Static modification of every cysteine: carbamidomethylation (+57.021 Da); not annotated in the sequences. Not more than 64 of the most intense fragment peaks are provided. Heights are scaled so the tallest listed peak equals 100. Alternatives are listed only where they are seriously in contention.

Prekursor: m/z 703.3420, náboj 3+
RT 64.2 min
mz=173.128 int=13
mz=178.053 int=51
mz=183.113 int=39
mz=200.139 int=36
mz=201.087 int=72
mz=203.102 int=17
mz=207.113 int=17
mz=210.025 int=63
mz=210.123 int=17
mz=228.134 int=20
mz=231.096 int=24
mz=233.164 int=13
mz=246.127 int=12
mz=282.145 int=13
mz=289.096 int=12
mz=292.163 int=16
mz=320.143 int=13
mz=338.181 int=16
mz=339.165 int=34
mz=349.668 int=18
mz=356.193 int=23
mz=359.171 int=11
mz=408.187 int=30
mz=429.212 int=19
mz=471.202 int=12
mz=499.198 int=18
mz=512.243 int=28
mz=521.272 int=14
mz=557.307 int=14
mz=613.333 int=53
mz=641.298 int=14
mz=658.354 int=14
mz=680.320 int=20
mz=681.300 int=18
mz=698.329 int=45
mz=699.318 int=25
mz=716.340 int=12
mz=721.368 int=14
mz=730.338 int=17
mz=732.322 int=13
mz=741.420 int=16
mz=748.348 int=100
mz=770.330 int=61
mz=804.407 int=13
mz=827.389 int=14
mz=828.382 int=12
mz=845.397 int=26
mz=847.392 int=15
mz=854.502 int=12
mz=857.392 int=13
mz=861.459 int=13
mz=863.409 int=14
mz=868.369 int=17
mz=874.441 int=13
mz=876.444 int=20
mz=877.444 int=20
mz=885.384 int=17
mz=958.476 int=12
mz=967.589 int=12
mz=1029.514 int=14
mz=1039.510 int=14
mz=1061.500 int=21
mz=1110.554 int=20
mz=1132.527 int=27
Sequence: no reliable match
Observed mass: 2107.004 Da

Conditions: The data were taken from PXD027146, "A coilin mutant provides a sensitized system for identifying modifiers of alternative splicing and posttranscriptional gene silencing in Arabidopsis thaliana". Derived from Arabidopsis thaliana. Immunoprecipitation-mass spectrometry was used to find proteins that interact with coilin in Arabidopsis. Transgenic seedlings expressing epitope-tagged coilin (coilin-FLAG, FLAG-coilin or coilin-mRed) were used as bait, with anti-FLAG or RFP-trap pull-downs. Conditions of this sample: strain: Col-0; material: seedlings; time: 2 weeks old. Protein digestion was performed with trypsin. Data were collected with HCD fragmentation on Q Exactive.